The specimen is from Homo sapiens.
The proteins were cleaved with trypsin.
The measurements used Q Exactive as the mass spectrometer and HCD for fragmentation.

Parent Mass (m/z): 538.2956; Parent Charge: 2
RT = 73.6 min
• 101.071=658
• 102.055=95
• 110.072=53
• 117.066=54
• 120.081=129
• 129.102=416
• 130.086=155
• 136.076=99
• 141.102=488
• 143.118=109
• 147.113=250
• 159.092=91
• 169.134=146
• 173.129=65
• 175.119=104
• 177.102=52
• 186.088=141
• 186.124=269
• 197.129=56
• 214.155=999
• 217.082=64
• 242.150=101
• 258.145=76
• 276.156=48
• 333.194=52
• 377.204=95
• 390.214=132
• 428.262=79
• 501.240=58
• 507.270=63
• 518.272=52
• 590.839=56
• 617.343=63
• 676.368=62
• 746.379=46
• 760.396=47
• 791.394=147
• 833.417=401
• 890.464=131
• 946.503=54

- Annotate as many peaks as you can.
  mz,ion
147.11,y1
276.16,y2
377.20,y3
676.37,y5
791.39,y6
890.46,y7
186.12,b1
129.10,y1-18
130.09,y1-17
258.15,y2-18
102.06,imm E
159.09,imm W

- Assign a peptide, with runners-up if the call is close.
  (cam)-KVDWLTEK
Reliability: probable

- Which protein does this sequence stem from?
  Eukaryotic initiation factor 4A-I (EIF4A1, P60842), residues 284 to 291 (shared; other genes: 2).

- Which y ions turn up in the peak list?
  y1, y2, y3, y5, y6 and y7.

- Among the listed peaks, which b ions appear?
  b1.